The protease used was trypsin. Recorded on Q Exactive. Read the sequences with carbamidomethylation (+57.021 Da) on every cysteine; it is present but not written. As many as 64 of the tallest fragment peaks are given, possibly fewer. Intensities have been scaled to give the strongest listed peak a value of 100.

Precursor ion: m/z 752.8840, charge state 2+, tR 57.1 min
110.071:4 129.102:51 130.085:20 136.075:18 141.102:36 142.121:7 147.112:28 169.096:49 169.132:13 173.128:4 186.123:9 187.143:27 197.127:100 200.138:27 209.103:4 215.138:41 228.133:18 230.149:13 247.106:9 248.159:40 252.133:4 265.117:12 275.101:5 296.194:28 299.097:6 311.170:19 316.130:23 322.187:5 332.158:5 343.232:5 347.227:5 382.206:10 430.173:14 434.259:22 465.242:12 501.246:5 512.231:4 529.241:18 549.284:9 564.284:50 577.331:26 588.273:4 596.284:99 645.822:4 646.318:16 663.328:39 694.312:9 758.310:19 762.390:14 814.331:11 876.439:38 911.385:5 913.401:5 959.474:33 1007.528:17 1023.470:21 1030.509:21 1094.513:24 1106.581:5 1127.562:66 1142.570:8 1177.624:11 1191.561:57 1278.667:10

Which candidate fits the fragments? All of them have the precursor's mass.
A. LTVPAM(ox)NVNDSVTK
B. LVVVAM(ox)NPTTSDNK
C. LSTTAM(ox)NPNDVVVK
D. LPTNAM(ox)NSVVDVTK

Selected: A, LTVPAM(ox)NVNDSVTK.

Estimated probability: 0.99
Ion assignments: b2-H2O = 197.127; y11²⁺ = 596.284; y11-CH4SO = 1127.562; y11 = 1191.561; y1-H2O = 129.102; y11-CH4SO²⁺ = 564.284; int. PA = 169.096; b2 = 215.138; y2 = 248.159; y6 = 663.328; y8 = 876.439; int. PA-CO = 141.102; y9-CH4SO = 959.474; b3-H2O = 296.194; y1 = 147.112; a2 = 187.143; y10 = 1094.513; int. PAM(ox) = 316.130; y4 = 434.259; y9 = 1023.470; y10-CH4SO = 1030.509; y1-NH3 = 130.085; int. PAM(ox)NV = 529.241; y7 = 762.390; int. PAM(ox)N = 430.173; y2-H2O = 230.149; y5 = 549.284; y3 = 347.227; y12²⁺ = 645.822